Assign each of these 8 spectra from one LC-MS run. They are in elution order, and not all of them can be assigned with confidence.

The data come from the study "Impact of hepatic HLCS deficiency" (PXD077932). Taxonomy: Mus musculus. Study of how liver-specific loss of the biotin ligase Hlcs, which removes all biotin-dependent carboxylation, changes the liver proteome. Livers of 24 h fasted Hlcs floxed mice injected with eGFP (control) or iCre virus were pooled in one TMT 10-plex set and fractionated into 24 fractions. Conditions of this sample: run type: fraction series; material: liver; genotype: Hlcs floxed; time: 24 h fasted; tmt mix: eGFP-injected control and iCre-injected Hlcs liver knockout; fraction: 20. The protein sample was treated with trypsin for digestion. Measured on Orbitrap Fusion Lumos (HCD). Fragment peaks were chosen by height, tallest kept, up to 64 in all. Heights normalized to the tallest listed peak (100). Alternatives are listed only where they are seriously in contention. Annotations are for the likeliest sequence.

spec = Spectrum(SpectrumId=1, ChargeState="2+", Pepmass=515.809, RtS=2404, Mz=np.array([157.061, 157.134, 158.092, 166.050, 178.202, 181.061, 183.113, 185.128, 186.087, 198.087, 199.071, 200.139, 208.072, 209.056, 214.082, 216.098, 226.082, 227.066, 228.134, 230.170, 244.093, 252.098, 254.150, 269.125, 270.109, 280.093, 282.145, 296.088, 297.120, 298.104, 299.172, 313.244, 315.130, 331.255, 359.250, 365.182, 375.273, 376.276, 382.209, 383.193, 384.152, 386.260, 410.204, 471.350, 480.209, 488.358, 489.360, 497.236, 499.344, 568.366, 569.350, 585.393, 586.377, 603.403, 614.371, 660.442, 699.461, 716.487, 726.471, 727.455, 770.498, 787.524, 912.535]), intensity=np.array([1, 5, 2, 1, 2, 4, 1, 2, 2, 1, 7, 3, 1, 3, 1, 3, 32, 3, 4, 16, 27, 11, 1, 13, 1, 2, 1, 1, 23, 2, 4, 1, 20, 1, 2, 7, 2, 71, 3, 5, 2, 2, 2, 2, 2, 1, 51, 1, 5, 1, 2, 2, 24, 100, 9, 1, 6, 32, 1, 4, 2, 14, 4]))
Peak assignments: 376.276 = y1, 489.360 = y2, 603.403 = y3, 716.487 = y4, 787.524 = y5, 244.093 = b2, 315.130 = b3, 359.250 = y1-NH3, 471.350 = y2-H2O, 585.393 = y3-H2O, 586.377 = y3-NH3, 699.461 = y4-NH3, 770.498 = y5-NH3, 226.082 = b2-H2O, 227.066 = b2-NH3, 297.120 = b3-H2O, 298.104 = b3-NH3, 410.204 = b4-H2O, 216.098 = a2, 157.134 = AL-CO internal, 158.092 = NA-CO internal, 185.128 = AL internal, 186.087 = NA internal, 200.139 = LN-CO internal, 228.134 = LN internal, 299.172 = NAL internal, 230.170 = tag ion
Interpretation: ENALNLK[+229.1629], probability 99%
Modifications: a TMT 6/10/11-plex tag on K7
Monoisotopic mass: 1029.6021 Da
Explained intensity: 81%
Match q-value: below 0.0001
Taxon: Mus musculus

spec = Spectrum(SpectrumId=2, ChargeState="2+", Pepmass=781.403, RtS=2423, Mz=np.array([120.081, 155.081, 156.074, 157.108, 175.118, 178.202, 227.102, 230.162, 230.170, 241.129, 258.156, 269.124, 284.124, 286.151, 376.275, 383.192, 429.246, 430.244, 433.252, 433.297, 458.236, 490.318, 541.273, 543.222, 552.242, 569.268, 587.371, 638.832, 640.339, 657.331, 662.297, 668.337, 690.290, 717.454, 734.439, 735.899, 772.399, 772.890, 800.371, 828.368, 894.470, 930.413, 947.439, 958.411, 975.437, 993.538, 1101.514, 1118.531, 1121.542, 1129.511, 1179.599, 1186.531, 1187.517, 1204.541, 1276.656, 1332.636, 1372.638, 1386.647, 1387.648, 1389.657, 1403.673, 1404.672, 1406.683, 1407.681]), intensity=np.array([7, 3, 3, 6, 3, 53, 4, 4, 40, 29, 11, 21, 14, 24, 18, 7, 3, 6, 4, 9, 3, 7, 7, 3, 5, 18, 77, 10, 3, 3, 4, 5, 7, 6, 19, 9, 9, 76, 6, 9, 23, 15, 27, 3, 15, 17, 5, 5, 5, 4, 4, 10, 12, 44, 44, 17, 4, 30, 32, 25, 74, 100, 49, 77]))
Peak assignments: 376.275 = y1, 433.297 = y2, 490.318 = y3, 587.371 = y4, 734.439 = y5, 894.470 = y6, 993.538 = y7, 1179.599 = y9, 1276.656 = y10, 638.832 = y10++, 286.151 = b2, 569.268 = b5, 668.337 = b6, 828.368 = b7, 975.437 = b8, 1129.511 = b10, 1186.531 = b11, 269.124 = b2-NH3, 552.242 = b5-NH3, 958.411 = b8-NH3, 258.156 = a2, 541.273 = a5, 640.339 = a6, 800.371 = a7, 947.439 = a8, 1101.514 = a10, 772.399 = precursor-H2O++, 772.890 = precursor-NH3++, 284.124 = EPG internal, 383.192 = PGEV internal, 543.222 = PGEVC[+57.0215] internal, 690.290 = PGEVC[+57.0215]F internal, 120.081 = imm. F, 230.170 = tag ion
Interpretation: REPGEVC[+57.0215]FPGGK[+229.1629], probability 99%
Modifications: carbamidomethylation on C7 and a TMT 6/10/11-plex tag on K12
Monoisotopic mass: 1560.7922 Da
Explained intensity: 47%
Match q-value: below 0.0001
Taxon: Mus musculus

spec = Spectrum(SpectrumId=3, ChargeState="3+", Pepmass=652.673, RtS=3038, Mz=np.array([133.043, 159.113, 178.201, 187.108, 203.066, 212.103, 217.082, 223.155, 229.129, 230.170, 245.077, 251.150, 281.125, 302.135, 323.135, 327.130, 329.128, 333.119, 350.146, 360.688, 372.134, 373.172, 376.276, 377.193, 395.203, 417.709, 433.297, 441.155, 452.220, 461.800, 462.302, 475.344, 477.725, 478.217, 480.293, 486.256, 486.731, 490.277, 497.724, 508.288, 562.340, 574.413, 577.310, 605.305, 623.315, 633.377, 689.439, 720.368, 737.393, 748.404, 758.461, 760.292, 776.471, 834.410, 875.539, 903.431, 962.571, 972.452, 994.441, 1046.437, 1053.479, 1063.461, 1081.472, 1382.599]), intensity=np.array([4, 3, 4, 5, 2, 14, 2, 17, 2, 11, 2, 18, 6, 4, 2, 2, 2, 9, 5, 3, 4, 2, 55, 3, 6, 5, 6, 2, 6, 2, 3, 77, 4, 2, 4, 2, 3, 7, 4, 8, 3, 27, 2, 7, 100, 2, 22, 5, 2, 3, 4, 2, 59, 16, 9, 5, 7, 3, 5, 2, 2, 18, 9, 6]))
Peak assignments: 376.276 = y1, 475.344 = y2, 574.413 = y3, 689.439 = y4, 776.471 = y5, 875.539 = y6, 962.571 = y7, 251.150 = b2, 395.203 = b4, 508.288 = b5, 623.315 = b6, 720.368 = b7, 360.688 = b7++, 834.410 = b8, 417.709 = b8++, 994.441 = b9, 497.724 = b9++, 1081.472 = b10, 1382.599 = b13, 758.461 = y5-H2O, 377.193 = b4-H2O, 490.277 = b5-H2O, 605.305 = b6-H2O, 1063.461 = b10-H2O, 223.155 = a2, 480.293 = a5, 1053.479 = a10, 159.113 = SV-CO internal, 187.108 = SV internal, 203.066 = SD internal, 212.103 = PN internal, 302.135 = VSD internal, 327.130 = DPN internal, 372.134 = PNC[+57.0215] internal, 373.172 = GSID internal, 133.043 = imm. C(cam), 230.170 = tag ion
Interpretation: HIGSIDPNC[+57.0215]SVSDVVK[+229.1629], probability 99%
Modifications: carbamidomethylation on C9 and a TMT 6/10/11-plex tag on K16
Monoisotopic mass: 1954.9985 Da
Explained intensity: 86%
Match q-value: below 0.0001
Taxon: Mus musculus

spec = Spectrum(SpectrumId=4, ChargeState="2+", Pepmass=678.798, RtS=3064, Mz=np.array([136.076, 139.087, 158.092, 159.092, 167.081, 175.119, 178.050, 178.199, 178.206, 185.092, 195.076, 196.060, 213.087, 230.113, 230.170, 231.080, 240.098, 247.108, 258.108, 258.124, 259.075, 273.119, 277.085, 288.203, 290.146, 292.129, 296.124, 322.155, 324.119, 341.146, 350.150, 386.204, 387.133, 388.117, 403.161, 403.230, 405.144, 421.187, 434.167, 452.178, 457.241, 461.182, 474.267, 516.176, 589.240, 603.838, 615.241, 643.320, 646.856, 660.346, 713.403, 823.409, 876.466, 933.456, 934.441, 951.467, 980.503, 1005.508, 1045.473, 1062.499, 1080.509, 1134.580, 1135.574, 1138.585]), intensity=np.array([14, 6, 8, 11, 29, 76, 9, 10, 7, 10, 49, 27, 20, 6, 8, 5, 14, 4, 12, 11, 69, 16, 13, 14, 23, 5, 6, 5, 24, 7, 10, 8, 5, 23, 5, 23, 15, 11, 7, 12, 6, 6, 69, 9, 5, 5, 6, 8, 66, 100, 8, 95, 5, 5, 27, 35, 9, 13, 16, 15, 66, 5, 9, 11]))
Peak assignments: 175.119 = y1, 290.146 = y2, 403.230 = y3, 474.267 = y4, 660.346 = y5, 823.409 = y6, 951.467 = y7, 1080.509 = y8, 277.085 = b2, 158.092 = y1-NH3, 273.119 = y2-NH3, 386.204 = y3-NH3, 457.241 = y4-NH3, 643.320 = y5-NH3, 933.456 = y7-H2O, 934.441 = y7-NH3, 1062.499 = y8-H2O, 213.087 = b2-CH4SO, 259.075 = b2-H2O, 388.117 = b3-H2O, 516.176 = b4-H2O, 230.113 = EQ-CO internal, 240.098 = EQ-H2O internal, 258.108 = EQ internal, 258.124 = WA internal, 292.129 = QY internal, 322.155 = YW-CO internal, 350.150 = YW internal, 387.133 = M[+15.9949]EQ-H2O internal, 405.144 = M[+15.9949]EQ internal, 421.187 = YWA internal, 136.076 = imm. Y, 159.092 = imm. W
Interpretation: EM[+15.9949]EQYWAIDR, probability 99%
Modifications: oxidation on M2
Monoisotopic mass: 1355.5816 Da
Explained intensity: 67%
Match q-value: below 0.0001
Taxon: Mus musculus

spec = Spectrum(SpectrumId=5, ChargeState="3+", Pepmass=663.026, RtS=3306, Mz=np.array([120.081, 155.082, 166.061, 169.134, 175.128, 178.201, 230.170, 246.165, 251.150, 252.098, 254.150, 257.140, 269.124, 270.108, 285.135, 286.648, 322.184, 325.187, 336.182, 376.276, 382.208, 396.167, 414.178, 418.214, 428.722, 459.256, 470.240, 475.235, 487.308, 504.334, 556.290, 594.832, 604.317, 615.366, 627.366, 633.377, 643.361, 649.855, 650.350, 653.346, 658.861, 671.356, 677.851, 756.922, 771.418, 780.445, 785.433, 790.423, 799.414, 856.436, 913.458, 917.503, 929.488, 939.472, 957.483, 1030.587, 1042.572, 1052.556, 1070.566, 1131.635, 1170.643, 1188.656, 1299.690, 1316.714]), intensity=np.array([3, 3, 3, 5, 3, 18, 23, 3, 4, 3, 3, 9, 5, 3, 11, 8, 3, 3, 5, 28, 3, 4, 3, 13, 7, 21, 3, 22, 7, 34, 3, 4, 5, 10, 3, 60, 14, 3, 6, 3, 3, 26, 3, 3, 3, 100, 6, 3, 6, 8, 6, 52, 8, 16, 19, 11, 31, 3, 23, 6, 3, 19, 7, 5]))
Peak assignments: none
Interpretation: no peptide assigned

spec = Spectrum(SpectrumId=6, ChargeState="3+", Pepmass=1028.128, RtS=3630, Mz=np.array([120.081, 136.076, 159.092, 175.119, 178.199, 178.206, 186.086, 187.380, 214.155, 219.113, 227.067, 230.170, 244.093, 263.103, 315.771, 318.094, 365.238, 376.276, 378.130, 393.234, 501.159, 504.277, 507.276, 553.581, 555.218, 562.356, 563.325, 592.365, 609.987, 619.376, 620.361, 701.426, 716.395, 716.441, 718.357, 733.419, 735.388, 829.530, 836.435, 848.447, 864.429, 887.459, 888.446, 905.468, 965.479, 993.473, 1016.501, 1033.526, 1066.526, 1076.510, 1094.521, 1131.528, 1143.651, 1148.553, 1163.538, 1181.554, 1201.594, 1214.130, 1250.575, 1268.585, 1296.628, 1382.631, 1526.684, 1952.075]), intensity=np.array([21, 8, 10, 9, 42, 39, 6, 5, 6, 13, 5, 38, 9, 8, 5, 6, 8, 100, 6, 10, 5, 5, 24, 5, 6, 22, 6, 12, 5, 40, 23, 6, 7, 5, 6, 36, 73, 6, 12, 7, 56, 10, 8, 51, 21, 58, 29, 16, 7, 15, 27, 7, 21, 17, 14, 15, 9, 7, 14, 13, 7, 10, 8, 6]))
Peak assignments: 376.276 = y1, 562.356 = y2, 619.376 = y3, 733.419 = y4, 848.447 = y5, 905.468 = y6, 1033.526 = y7, 1148.553 = y8, 393.234 = b1, 507.276 = b2, 620.361 = b3, 735.388 = b4, 864.429 = b5, 993.473 = b6, 1094.521 = b7, 1181.554 = b8, 1268.585 = b9, 1382.631 = b11, 716.395 = y4-NH3, 887.459 = y6-H2O, 888.446 = y6-NH3, 1016.501 = y7-NH3, 1131.528 = y8-NH3, 718.357 = b4-NH3, 1076.510 = b7-H2O, 1163.538 = b8-H2O, 1250.575 = b9-H2O, 365.238 = a1, 592.365 = a3, 836.435 = a5, 965.479 = a6, 1066.526 = a7, 186.086 = QG internal, 244.093 = DQ internal, 263.103 = DF internal, 318.094 = SDD internal, 378.130 = DDF internal, 120.081 = imm. F, 136.076 = imm. Y, 159.092 = imm. W, 230.170 = tag ion
Interpretation: [+229.1629]-YNLDEETSSGGSSDDFDQGDNGWK[+229.1629] selected as M+1, probability 99%
Modifications: a TMT 6/10/11-plex tag on the N-terminus and a TMT 6/10/11-plex tag on K24
Monoisotopic mass: 3080.3525 Da
Explained intensity: 79%
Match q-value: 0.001
Taxon: Mus musculus

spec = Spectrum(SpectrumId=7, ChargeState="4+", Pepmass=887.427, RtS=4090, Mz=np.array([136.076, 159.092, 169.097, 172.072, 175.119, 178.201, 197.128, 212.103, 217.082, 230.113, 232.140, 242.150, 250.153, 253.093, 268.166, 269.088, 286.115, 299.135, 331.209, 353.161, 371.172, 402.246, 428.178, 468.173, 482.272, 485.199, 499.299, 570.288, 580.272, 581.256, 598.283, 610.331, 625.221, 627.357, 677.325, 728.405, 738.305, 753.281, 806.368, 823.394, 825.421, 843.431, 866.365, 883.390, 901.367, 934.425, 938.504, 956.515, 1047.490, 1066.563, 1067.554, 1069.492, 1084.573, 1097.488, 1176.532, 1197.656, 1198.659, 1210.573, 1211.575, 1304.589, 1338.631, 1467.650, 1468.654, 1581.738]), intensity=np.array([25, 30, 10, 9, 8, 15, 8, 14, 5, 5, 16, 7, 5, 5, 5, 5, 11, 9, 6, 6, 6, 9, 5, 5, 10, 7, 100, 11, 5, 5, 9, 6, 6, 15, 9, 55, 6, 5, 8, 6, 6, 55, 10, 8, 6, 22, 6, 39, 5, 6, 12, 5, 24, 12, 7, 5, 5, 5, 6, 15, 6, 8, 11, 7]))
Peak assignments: 175.119 = y1, 232.140 = y2, 331.209 = y3, 402.246 = y4, 499.299 = y5, 250.153 = y5++, 627.357 = y6, 728.405 = y7, 843.431 = y8, 956.515 = y9, 1084.573 = y10, 1197.656 = y11, 172.072 = b2, 286.115 = b3, 883.390 = b9, 482.272 = y5-NH3, 610.331 = y6-NH3, 825.421 = y8-H2O, 938.504 = y9-H2O, 1066.563 = y10-H2O, 1067.554 = y10-NH3, 269.088 = b3-NH3, 753.281 = b8-NH3, 866.365 = b9-NH3, 169.097 = PA internal, 197.128 = PV internal, 212.103 = NP internal, 217.082 = SE internal, 230.113 = TQ internal, 242.150 = LQ internal, 253.093 = DH internal, 268.166 = GLP internal, 299.135 = PNS internal, 353.161 = PSW-H2O internal, 371.172 = PSW internal, 428.178 = PNSE internal, 485.199 = PNSEG internal, 598.283 = PNSEGL internal, 677.325 = PVLDHD internal, 136.076 = imm. Y, 159.092 = imm. W, 1198.659 = y11 isotope
Interpretation: NGNPNSEGLPSWPVLDHDEQYLQLDTQPAVGR, probability 90%
Modifications: none
Monoisotopic mass: 3545.6811 Da
Explained intensity: 77%
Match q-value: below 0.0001
Taxon: Mus musculus

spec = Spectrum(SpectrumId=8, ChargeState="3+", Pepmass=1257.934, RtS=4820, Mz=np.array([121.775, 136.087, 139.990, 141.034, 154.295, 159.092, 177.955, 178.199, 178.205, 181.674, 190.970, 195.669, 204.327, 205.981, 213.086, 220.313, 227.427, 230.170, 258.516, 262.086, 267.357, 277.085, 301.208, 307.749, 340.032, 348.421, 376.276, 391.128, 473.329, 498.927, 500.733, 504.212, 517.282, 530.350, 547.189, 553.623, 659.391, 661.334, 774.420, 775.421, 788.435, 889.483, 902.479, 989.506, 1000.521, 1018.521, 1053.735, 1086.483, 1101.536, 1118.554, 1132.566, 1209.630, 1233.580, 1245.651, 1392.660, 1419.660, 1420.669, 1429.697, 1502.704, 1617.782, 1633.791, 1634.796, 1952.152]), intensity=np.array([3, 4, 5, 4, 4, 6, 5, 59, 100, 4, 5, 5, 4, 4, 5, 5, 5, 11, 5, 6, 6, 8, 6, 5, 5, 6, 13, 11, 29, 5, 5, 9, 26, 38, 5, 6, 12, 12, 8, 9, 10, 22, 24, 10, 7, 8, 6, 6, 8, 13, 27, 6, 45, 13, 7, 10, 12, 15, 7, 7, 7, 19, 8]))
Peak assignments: 376.276 = y1, 473.329 = y2, 530.350 = y3, 659.391 = y4, 788.435 = y5, 889.483 = y6, 1018.521 = y7, 1132.566 = y8, 1245.651 = y9, 301.208 = b1, 517.282 = b3, 661.334 = b5, 774.420 = b6, 902.479 = b7, 989.506 = b8, 1118.554 = b9, 1233.580 = b10, 1419.660 = b11, 1633.791 = b13, 1000.521 = y7-H2O, 1101.536 = b9-NH3, 1502.704 = b12-H2O, 262.086 = NM[+15.9949] internal, 277.085 = M[+15.9949]E internal, 391.128 = NM[+15.9949]E internal, 504.212 = LNM[+15.9949]E internal, 159.092 = imm. W, 230.170 = tag ion, 775.421 = b6 isotope, 1420.669 = b11 isotope, 1634.796 = b13 isotope
Interpretation: [+229.1629]-ATDGSLQSEDWTLNM[+15.9949]EIC[+57.0215]DIINETEEGPK[+229.1629] selected as M+2, probability 98%
Modifications: a TMT 6/10/11-plex tag on the N-terminus, oxidation on M15, carbamidomethylation on C18 and a TMT 6/10/11-plex tag on K29
Monoisotopic mass: 3768.7752 Da
Explained intensity: 58%
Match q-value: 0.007
Taxon: Mus musculus